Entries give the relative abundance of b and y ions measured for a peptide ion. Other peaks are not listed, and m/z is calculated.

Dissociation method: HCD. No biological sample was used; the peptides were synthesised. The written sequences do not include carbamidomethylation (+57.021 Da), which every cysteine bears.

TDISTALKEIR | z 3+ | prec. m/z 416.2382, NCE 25
(175.119, 30) "y1+"
(217.082, 270) "b2+"
(288.203, 140) "y2+"
(329.716, 20) "y5++"
(330.166, 10) "b3+"
(365.235, 50) "y6++"
(415.758, 180) "y7++"
(417.246, 70) "y3+"
(459.274, 729) "y8++"
(515.816, 999) "y9++"
(545.341, 110) "y4+"
(573.330, 599) "y10++"
(658.425, 80) "y5+"
(729.462, 70) "y6+"
(830.509, 50) "y7+"
(917.541, 80) "y8+"

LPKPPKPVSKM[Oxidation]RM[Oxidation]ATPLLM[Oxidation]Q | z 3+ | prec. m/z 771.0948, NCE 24
(147.076, 529) "y1+"
(211.144, 140) "b2+"
(294.112, 879) "y2+"
(339.239, 340) "b3+"
(407.196, 250) "y3+"
(436.292, 30) "b4+"
(536.847, 20) "b10++"
(617.333, 330) "y5+"
(661.440, 30) "b6+"
(718.380, 30) "y6+"
(727.862, 20) "y12++"
(797.452, 70) "b14++"
(847.976, 390) "b15++"
(896.502, 20) "b16++"
(938.496, 60) "y16++"
(953.044, 480) "b17++"
(987.023, 509) "y17++"
(1009.586, 999) "b18++"
(1083.104, 430) "b19++"

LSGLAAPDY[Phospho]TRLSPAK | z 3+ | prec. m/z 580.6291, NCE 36
(147.113, 250) "y1+"
(201.123, 160) "b2+"
(218.150, 40) "y2+"
(258.145, 250) "b3+"
(315.203, 130) "y3+"
(371.229, 20) "b4+"
(402.235, 20) "y4+"
(508.252, 70) "y8++"
(565.766, 50) "y9++"
(614.292, 999) "y10++"
(649.811, 270) "y11++"
(685.329, 90) "y12++"
(770.382, 20) "y14++"
(772.468, 50) "y7+"
(1015.497, 50) "y8+"
(1130.524, 130) "y9+"
(1227.577, 360) "y10+"
(1298.614, 20) "y11+"
(1369.651, 10) "y12+"

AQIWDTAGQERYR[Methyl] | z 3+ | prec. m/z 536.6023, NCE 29
(189.135, 10) "y1+"
(200.103, 360) "b2+"
(313.187, 50) "b3+"
(411.714, 20) "y6++"
(447.233, 30) "y7++"
(497.757, 240) "y8++"
(508.299, 10) "y3+"
(555.270, 270) "y9++"
(648.310, 909) "y10++"
(704.852, 999) "y11++"